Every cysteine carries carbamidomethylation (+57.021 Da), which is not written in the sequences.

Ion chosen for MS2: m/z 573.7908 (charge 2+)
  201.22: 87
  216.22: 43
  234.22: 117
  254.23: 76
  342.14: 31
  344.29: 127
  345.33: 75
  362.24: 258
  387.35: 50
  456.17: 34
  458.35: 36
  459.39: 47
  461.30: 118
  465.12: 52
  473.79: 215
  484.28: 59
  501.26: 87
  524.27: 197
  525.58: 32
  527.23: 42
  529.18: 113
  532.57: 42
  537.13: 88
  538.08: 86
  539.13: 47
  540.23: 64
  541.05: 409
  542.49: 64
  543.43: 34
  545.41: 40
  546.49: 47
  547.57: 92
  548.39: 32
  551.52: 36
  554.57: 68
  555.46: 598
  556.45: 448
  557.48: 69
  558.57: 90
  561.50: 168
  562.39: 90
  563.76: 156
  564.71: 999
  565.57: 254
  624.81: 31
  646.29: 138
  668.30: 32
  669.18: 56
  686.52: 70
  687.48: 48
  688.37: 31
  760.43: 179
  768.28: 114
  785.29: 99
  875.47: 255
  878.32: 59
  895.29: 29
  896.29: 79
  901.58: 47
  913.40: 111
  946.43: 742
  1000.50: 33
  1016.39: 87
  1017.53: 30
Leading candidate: VTADNANVQSK
How sure: near certain
Mods: none
Calculated monoisotopic mass: 1145.5677 Da
Intensity explained: 51%
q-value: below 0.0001
Annotated peaks: {"234.22": "y2", "362.24": "y3", "461.30": "y4", "646.29": "y6", "760.43": "y7", "875.47": "y8", "946.43": "y9", "473.79": "y9^2", "524.27": "y10^2", "201.22": "b2", "387.35": "b4", "501.26": "b5", "785.29": "b8", "913.40": "b9", "1000.50": "b10", "216.22": "y2-H2O", "344.29": "y3-H2O", "254.23": "b3-H2O", "484.28": "b5-NH3", "668.30": "b7-H2O", "768.28": "b8-NH3", "564.71": "precursor-H2O^2"}

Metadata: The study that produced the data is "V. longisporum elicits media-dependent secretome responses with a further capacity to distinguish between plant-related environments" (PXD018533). Biological source: Verticillium longisporum. The sample: strain: Vl43; material: culture supernatant (exoproteome); medium: simulated xylem medium; time: 4 days in test medium after 4 days pre-culture. Digested with trypsin. Run on LTQ Orbitrap Velos, fragmented with CID. Fragment tolerance: 0.5 m/z.